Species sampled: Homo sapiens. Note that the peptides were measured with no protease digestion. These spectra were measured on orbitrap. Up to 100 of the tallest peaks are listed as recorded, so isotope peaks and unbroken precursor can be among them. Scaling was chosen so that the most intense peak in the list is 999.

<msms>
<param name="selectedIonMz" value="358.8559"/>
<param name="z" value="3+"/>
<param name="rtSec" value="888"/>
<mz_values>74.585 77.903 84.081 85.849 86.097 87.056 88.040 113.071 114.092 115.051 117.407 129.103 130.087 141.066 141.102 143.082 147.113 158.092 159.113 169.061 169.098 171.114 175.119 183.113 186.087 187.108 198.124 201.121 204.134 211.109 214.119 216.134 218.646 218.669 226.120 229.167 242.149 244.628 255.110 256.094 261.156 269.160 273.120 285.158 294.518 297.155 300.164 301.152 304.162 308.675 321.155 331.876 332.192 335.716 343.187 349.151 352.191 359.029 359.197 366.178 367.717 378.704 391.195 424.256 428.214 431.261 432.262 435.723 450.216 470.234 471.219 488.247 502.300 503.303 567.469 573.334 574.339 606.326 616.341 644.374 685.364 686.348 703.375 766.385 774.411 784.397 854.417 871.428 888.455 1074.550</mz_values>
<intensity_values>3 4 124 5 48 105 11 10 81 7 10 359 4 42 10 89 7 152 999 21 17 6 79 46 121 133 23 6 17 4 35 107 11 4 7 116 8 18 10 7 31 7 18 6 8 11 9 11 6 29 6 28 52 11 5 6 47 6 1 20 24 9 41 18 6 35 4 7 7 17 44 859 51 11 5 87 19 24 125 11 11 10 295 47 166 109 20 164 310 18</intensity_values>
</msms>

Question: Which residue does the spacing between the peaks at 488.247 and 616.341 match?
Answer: Gap: 128.094 | Match: lysine (K) | Residue mass: 128.095

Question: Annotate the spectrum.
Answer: y_1 (175.119); y_2 (304.162); y_3 (391.195); y_4 (488.247); y_4²⁺ (244.628); y_5 (616.341); y_5²⁺ (308.675); y_6 (703.375); y_6²⁺ (352.191); y_7 (774.411); y_8 (888.455); b_2 (187.108); b_3 (301.152); y_1-NH3 (158.092); y_4-H2O (470.234); y_4-NH3 (471.219); y_5-NH3²⁺ (300.164); y_6-H2O (685.364); y_6-NH3 (686.348); y_6-H2O²⁺ (343.187); y_7-H2O²⁺ (378.704); y_8-NH3 (871.428); y_8-H2O²⁺ (435.723); b_2-H2O (169.098); b_6-H2O²⁺ (285.158); a_2 (159.113); parent (1074.550); internal NA (186.087); internal SK-H2O (198.124); internal VN (214.119); internal SK (216.134); internal NAS-H2O (255.110); internal NAS (273.120); immonium K-NH3 (84.081); immonium N (87.056)

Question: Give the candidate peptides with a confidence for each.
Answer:
  SVNASKPSER (confidence 99%)

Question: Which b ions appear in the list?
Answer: b2 and b3.

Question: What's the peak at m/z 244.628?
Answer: m/z 244.628 corresponds to y_4²⁺, i.e. the last 4 residues (PSER), charge 2+.

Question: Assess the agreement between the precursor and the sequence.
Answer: The theoretical m/z is 358.8561, which gives an error of -0.6 ppm.

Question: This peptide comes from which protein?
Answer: Serine/threonine-protein kinase PLK1 (PLK1, P53350), residues 383 to 392.